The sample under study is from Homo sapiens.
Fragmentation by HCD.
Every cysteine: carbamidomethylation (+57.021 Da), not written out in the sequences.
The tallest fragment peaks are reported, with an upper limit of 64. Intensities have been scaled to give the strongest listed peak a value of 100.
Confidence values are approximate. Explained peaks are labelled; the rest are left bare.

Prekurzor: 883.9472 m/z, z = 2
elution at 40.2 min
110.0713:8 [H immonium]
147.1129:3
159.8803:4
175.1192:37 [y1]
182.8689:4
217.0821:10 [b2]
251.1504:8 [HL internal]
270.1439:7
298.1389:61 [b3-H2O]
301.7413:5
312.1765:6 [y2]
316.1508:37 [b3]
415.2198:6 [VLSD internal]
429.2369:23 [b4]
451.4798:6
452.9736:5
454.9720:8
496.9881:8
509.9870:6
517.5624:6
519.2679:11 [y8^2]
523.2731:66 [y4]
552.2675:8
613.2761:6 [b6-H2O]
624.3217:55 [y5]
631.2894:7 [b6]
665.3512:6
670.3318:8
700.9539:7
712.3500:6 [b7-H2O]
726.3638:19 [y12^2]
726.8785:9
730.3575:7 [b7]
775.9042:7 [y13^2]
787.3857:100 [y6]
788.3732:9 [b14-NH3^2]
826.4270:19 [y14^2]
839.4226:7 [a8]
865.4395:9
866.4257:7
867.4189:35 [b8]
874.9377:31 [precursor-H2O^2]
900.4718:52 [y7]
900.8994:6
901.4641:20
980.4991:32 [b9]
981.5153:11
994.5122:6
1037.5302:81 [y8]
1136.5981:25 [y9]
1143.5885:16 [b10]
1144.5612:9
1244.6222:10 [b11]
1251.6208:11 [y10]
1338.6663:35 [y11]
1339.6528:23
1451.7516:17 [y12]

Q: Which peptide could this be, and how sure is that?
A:
  DTVLSDVHLYTPNHR [0.99]

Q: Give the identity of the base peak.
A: The ion at m/z 787.3857 is y6, corresponding to the last 6 residues (YTPNHR), charge 1+.

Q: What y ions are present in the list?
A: y1, y2, y4, y5, y6, y7, y8, y9, y10, y11, y12, y13 and y14.